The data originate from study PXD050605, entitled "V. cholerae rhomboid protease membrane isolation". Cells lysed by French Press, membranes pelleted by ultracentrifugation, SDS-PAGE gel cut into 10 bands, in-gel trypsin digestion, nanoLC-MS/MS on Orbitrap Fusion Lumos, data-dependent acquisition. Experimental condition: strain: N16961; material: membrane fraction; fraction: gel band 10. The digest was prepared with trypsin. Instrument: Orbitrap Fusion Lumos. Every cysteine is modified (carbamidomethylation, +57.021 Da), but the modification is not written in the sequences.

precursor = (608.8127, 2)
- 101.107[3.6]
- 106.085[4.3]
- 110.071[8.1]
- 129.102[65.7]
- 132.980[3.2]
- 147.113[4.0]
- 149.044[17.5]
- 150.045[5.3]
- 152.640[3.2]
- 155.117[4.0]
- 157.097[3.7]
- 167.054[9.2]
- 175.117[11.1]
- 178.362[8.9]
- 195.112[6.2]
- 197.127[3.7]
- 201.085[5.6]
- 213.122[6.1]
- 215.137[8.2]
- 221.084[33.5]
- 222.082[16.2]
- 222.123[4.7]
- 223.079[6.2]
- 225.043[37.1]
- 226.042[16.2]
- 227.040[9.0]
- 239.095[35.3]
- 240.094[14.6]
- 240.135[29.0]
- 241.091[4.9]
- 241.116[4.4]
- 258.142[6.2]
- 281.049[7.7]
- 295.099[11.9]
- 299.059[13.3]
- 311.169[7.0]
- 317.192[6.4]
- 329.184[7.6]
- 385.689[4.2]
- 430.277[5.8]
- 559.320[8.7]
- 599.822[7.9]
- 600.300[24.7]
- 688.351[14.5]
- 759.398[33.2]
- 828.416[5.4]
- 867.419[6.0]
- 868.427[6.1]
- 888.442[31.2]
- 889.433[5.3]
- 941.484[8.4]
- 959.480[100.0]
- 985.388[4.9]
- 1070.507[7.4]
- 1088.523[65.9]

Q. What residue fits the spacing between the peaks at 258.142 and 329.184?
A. They sit 71.042 apart, and that matches alanine (A) (residue mass 71.037).

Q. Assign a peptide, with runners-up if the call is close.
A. KEAEAEEIAAR
Assignment confidence: near certain

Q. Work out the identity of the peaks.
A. 175.117: y(1), 317.192: y(3), 430.277: y(4), 559.320: y(5), 759.398: y(7), 888.442: y(8), 959.480: y(9), 1088.523: y(10), 258.142: b(2), 329.184: b(3), 1070.507: y(10)-H2O, 240.135: b(2)-H2O, 241.116: b(2)-NH3, 311.169: b(3)-H2O, 101.107: a(1), 600.300: prec-NH3^2, 201.085: internal-EA

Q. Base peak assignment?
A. m/z 959.480: y(9), the last 9 residues (AEAEEIAAR), charge 1+.